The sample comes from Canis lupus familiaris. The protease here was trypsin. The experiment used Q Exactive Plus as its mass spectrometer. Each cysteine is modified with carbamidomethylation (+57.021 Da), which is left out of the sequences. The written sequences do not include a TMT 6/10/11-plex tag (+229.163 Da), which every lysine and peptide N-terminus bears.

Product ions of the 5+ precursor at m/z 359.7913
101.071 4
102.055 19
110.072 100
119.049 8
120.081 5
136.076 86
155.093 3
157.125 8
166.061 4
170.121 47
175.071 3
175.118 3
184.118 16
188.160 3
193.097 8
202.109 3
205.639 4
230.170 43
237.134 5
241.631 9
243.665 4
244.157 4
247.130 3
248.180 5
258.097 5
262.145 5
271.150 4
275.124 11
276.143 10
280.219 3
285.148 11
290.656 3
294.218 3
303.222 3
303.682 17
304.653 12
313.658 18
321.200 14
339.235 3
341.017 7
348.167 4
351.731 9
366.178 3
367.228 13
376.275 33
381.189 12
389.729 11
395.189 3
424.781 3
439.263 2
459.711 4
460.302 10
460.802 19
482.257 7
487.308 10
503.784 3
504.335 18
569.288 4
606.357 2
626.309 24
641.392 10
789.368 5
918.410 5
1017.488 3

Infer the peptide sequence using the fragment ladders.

The neutral mass is 1793.920 Da for the 5+ precursor at m/z 359.7913.

Starting from water plus a proton (19.018), the y series reads from the C-terminus:
y1 376.275: +357.257 = K(+229.16)
y2 504.335: +128.060 = Q
y3 641.392: +137.057 = H
Subtracting the last y ion from MH+: 1153.54 = an unassigned stretch

Here is the b series, read from the N-terminus and starting from a proton (1.007):
b1 367.228: +366.221 = H with the terminal +229.16
b2 482.257: +115.029 = D
b3 569.288: +87.031 = S
b4 626.309: +57.021 = G
b5 789.368: +163.059 = Y
b6 918.410: +129.042 = E
b7 1017.488: +99.078 = V

Between the cleavages of b 1017.488 and y 641.392, by the precursor mass: 137.05 = H

Match: HDSGYEVHHQK, calculated mass 1793.921 Da.

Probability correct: 0.99
Peaks accounted for: 110.072 is imm. H | 136.076 is imm. Y | 230.170 is intact tag | 376.275 is y1 | 626.309 is b4 | 102.055 is imm. E | 313.658 is b4++ | 504.335 is y2 | 184.118 is b1++ | 321.200 is y3++ | 367.228 is b1 | 304.653 is b4-H2O++ | 275.124 is int. HH | 285.148 is b3++ | 389.729 is y4++ | 487.308 is y2-NH3 | 641.392 is y3 | 276.143 is b3-H2O++ | 241.631 is b2++ | 482.257 is b2 | 237.134 is int. VH | 789.368 is b5 | 918.410 is b6 | 101.071 is imm. Q | 459.711 is b6++ | 244.157 is y2-NH3++ | 569.288 is b3 | 348.167 is int. EVH-H2O | 247.130 is int. HH-CO | 1017.488 is b7 | 339.235 is a1 | 395.189 is b5++ | 366.178 is int. EVH | 503.784 is y6++ | 439.263 is y5++